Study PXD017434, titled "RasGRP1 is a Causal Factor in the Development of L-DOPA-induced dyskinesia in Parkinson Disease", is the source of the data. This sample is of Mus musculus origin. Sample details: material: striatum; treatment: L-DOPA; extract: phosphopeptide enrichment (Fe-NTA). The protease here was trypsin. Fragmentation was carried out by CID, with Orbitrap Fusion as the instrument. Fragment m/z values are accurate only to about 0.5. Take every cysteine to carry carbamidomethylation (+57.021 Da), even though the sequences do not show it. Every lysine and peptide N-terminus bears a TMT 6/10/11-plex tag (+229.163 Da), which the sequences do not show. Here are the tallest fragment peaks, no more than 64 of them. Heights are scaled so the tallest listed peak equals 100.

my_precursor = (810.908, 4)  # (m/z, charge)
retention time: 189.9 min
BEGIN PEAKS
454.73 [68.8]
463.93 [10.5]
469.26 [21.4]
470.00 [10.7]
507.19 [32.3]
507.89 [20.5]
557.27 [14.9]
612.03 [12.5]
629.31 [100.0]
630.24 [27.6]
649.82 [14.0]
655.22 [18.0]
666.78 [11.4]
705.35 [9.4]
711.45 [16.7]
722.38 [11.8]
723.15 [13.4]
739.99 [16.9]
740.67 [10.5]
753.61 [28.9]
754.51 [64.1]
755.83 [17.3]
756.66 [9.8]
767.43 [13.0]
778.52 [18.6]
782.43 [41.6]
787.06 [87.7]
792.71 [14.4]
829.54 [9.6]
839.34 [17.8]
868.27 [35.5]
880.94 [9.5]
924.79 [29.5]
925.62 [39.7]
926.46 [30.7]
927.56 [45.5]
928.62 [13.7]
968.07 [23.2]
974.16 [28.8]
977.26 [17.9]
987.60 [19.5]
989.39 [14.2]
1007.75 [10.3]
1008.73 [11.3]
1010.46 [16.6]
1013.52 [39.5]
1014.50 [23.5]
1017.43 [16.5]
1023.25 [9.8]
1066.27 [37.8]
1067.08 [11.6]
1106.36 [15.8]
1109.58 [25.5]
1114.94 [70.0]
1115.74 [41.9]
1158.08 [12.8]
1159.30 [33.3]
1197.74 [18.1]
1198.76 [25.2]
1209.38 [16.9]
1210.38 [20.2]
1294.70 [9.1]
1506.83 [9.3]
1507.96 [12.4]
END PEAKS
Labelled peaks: y4 469.26; y10 1209.38; y13 +PTV 1506.83; y16++ +VMI 925.62; y17++ +P 974.16; y19++ +SP 1066.27; y20++ +P 1114.94; y21++ +S 1158.08; b4 629.31; b8 1013.52; b10 +PS 1197.74; b11 +P 1294.70; b15++ 868.27; y11-H3PO4 1210.38; y22-H2O++ 1198.76; b18-H2O++ 1007.75; b4 isotope 630.24
Proposed peptide: GTQLPTVSPSPPVMIPTVPHTEYIEGS[+79.9663]P (leaning); GTQLPTVSPSPPVMIPTVPHT[+79.9663]EYIEGSP (doubtful)
The fragments leave the site open.
Organism: Mus musculus; Measured neutral mass: 3239.603 Da